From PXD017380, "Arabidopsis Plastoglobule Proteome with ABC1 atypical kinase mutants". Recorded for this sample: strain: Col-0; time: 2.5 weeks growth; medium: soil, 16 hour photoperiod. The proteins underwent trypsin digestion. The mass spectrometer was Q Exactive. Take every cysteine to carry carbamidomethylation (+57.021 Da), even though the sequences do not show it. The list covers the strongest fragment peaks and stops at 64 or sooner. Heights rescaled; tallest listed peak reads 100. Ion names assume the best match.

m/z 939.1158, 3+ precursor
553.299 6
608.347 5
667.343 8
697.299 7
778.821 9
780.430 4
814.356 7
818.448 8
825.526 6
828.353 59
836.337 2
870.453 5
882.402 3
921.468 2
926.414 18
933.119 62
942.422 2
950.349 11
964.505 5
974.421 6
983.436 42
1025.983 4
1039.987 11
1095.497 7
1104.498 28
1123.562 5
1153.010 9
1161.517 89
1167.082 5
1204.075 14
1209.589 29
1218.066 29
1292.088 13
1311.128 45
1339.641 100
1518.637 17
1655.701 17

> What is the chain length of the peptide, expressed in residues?
25 residues.

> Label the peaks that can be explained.
608.347 is y5 | 964.505 is y8 | 818.448 is y14++ | 1311.128 is y23++ | 1339.641 is y24++ | 950.349 is b9 | 778.821 is b14++ | 1655.701 is b15 | 828.353 is b15++ | 926.414 is b17++ | 983.436 is b18++ | 1039.987 is b19++ | 1104.498 is b20++ | 1161.517 is b21++ | 1218.066 is b22++ | 974.421 is b18-H2O++ | 1095.497 is b20-H2O++ | 1153.010 is b21-NH3++ | 933.119 is prec-H2O+++ | 553.299 is int PVNLE | 667.343 is int PVNLEN

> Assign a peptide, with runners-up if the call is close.
HGSDSSTYDTEGRYVPVNLENIFSK
Reliability: firm

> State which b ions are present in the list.
b9, b14, b15, b17, b18, b19, b20, b21 and b22.

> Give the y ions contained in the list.
y5, y8, y14, y23 and y24.